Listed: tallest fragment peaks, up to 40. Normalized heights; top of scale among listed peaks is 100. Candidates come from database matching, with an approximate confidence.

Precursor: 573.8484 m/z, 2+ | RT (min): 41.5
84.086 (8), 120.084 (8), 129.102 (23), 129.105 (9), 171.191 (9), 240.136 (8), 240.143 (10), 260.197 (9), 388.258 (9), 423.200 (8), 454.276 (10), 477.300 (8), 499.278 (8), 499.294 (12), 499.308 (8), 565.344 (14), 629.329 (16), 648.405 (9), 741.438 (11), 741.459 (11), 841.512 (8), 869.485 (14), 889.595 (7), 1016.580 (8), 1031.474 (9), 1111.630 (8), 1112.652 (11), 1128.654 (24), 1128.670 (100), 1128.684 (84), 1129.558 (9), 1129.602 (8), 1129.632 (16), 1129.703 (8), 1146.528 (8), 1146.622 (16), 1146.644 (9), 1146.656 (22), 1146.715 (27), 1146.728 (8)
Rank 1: QEKLFIQKL [secure]
Calculated monoisotopic mass: 1145.6808 Da | Precursor mass error: +1.2 ppm | Intensity explained: 18% | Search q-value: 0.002 | From protein: Serine/threonine-protein phosphatase 2A 56 kDa regulatory subunit gamma isoform (PPP2R5C, Q13362) | Protein positions: 38-46 | Order not shown by the fragments: Q1-E2, K3-L4, F5-I6, K8-L9
Peak assignments: 120.08 -> imm(F); 260.20 -> y2+; 388.26 -> y3+; 499.29 -> b4+; 565.34 -> prec-NH3++; 629.33 -> b5-NH3+; 648.41 -> y5+; 741.44 -> b6-H2O+; 869.49 -> b7-H2O+; 889.60 -> y7+

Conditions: The sample comes from Homo sapiens. Sample details: strain: LCL 721.220; material: B-lymphoblast cell line; genotype: HLA-B*44:05 with tapasin; extract: MHC class I immunoaffinity purified peptides, acid eluted; fraction: 1. These are peptides measured without any protease digest. The mass spectrometer used for acquisition was TripleTOF 5600.